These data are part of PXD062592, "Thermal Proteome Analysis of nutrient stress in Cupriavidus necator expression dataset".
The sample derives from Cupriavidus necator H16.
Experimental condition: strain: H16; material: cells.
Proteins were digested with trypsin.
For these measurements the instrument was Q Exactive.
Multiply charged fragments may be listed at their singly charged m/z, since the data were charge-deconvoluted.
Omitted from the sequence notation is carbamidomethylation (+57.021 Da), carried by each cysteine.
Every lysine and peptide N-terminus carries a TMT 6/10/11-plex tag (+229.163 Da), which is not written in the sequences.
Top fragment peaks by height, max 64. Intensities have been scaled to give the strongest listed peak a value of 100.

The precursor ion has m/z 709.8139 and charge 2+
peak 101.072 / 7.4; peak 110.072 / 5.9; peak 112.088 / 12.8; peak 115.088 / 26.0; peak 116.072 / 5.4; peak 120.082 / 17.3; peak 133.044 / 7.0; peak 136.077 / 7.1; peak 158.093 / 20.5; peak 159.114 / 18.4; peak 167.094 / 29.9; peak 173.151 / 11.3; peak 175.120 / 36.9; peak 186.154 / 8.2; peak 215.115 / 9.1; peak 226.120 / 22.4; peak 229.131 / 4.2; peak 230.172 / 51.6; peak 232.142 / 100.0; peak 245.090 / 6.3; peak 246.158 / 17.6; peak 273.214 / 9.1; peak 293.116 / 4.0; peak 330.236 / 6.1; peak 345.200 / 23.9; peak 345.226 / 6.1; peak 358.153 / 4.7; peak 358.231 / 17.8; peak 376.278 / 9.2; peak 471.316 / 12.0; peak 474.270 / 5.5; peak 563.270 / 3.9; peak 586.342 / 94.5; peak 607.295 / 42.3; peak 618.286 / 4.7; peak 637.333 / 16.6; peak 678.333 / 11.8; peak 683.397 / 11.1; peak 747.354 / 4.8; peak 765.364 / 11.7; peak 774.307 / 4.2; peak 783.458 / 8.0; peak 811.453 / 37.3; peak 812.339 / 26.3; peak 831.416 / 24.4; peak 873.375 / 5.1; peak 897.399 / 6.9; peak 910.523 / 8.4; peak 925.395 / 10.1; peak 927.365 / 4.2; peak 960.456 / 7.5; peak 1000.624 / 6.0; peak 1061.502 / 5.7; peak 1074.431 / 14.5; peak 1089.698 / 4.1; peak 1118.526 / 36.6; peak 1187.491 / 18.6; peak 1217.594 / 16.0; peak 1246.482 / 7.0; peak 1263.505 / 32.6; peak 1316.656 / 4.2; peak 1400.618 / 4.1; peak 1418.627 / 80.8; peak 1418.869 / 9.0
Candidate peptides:
* DFDASCFDGR: very high
Modifications: only the fixed ones | Formula: C57[13C]4H88N15[15N]O21S | Precursor error: -0.2 ppm | Matched intensity: 46% | Source protein: Amidophosphoribosyltransferase (purF, Q0K8I2) | Protein positions: 456-465 | Order taken from the database: F7-D8
Interpreted peaks:
175.120	y1
232.142	y2
812.339	y7
927.365	y8
1074.431	y9
345.200	b1
607.295	b3
678.333	b4
765.364	b5
925.395	b6
1187.491	b8
158.093	y1-NH3
215.115	y2-NH3
747.354	b5-H2O
897.399	a6
1418.627	precursor
112.088	immonium R-NH3
120.082	immonium F
133.044	immonium C(cam)
230.172	tag ion